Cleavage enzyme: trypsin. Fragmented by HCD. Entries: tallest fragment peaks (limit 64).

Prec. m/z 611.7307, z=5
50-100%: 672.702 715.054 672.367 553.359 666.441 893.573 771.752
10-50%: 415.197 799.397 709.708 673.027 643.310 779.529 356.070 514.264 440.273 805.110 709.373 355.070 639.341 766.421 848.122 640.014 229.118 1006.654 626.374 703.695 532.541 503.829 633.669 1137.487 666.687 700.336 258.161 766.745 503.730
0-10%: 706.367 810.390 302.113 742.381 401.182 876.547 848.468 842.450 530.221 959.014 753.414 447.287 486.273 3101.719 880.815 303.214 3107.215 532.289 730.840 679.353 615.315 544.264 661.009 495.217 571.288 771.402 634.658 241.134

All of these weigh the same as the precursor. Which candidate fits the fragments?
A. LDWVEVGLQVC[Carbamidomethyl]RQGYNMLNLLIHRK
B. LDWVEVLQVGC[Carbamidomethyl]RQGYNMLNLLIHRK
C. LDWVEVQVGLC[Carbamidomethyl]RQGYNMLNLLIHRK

A, that is, LDWVEVGLQVC[Carbamidomethyl]RQGYNMLNLLIHRK. The b and y ion matches total 21 for A, 18 for B and 18 for C.

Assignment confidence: almost certain
Identified fragments: 229.118 is b2+ | 302.113 is internal DW | 303.214 is y2+ | 401.182 is internal DWV | 415.197 is b3+ | 440.273 is y3+ | 447.287 is y7++ | 486.273 is a4+ | 503.829 is y8++ | 514.264 is b4+ | 530.221 is internal DWVE | 544.264 is internal QVC[Carbamidomethyl]R | 553.359 is y4+ | 615.315 is a5+ | 626.374 is y10++ | 639.341 is y15+++ | 643.310 is b5+ | 666.441 is y5+ | 672.367 is y16+++ | 672.702 is y16+++ M+1 | 715.054 is y17+++ | 742.381 is b6+ | 771.402 is a7+ | 771.752 is y19+++ | 779.529 is y6+ | 799.397 is b7+ | 876.547 is y7-NH3+ | 880.815 is y22+++ | 893.573 is y7+ | 1006.654 is y8+